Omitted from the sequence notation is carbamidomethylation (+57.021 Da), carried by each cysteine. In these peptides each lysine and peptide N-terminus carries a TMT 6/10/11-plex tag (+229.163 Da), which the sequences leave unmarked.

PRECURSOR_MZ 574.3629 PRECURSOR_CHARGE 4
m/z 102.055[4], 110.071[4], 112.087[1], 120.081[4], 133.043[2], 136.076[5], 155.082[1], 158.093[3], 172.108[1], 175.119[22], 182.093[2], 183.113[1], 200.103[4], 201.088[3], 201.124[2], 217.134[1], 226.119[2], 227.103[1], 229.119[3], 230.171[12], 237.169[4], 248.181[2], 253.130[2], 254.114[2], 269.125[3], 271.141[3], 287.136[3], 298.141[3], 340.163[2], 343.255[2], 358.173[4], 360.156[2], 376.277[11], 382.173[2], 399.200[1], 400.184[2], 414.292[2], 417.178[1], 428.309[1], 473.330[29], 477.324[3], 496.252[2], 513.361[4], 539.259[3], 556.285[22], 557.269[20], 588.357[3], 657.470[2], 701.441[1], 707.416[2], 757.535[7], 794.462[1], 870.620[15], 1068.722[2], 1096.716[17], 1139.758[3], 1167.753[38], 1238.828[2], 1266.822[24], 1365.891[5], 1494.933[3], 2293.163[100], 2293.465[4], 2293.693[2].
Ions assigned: 102.055 -> immonium E | 230.171 -> tag ion | 237.169 -> y2++ | 298.141 -> PEA internal | 376.277 -> y1+ | 473.330 -> y2+ | 588.357 -> y3+ | 701.441 -> y4+ | 757.535 -> b3+ | 870.620 -> b4+ | 1068.722 -> a6+ | 1096.716 -> b6+ | 1139.758 -> a7+ | 1167.753 -> b7+ | 1238.828 -> a8+ | 1266.822 -> b8+ | 1365.891 -> b9+ | 1494.933 -> b10+
What it could be:
1. KAVIPEAVVEVLDPK (prob. 0.99)
Mods: only the fixed ones | Chemical formula: C98[13C]12H187N20[15N]3O28 | Calculated mass: 2293.4230 Da | Precursor mass error: -0.2 ppm | Backbone bonds with an ion: 11 of 14 | Species: Homo sapiens

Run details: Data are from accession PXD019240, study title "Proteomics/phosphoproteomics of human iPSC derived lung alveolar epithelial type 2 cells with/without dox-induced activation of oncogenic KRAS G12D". The sample under study is from Homo sapiens. Recorded for this sample: strain: iPSC line with NKX2-1 GFP and SFTPC tdTomato reporters; material: iPSC-derived alveolar epithelial type 2 cells; genotype: doxycycline-inducible KRAS G12D in AAVS1; extract: whole proteome; tmt mix: doxycycline vs vehicle. Protein digestion was performed with trypsin. Instrument for these spectra: Q Exactive HF-X. Fragments with a clear isotope pattern were recalculated as singly charged ions.